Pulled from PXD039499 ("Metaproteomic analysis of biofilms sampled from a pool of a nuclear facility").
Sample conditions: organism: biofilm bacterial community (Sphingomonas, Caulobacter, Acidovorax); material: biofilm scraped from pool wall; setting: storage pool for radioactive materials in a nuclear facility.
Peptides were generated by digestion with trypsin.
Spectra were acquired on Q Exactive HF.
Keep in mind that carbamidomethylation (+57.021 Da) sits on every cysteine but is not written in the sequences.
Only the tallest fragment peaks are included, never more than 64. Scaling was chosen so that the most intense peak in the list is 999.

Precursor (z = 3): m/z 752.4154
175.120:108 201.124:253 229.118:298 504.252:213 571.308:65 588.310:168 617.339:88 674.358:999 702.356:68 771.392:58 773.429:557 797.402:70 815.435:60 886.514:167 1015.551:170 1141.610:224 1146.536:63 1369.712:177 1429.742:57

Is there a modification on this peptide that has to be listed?
Modifications to report: none.

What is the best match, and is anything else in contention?
VETGIVKVGEEVEIVGINNTR, probability 99%

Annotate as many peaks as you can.
674.36 -> y6, 773.43 -> y7, 229.12 -> b2, 201.12 -> a2, 1141.61 -> b11, 504.25 -> y4, 1369.71 -> b13, 1015.55 -> y9, 886.51 -> y8, 175.12 -> y1, 617.34 -> y5, 571.31 -> b11^2+, 1429.74 -> y13

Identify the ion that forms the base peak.
m/z 674.358 is labelled y6, which refers to the last 6 residues (GINNTR), charge 1+.

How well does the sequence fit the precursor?
The computed m/z is 752.4129; the error is therefore +3.3 ppm.

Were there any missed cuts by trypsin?
The enzyme failed to cut after K7, giving a count of 1.

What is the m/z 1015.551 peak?
Ion: y9. m/z: 1015.551. Corresponds to the last 9 residues (EIVGINNTR), charge 1+.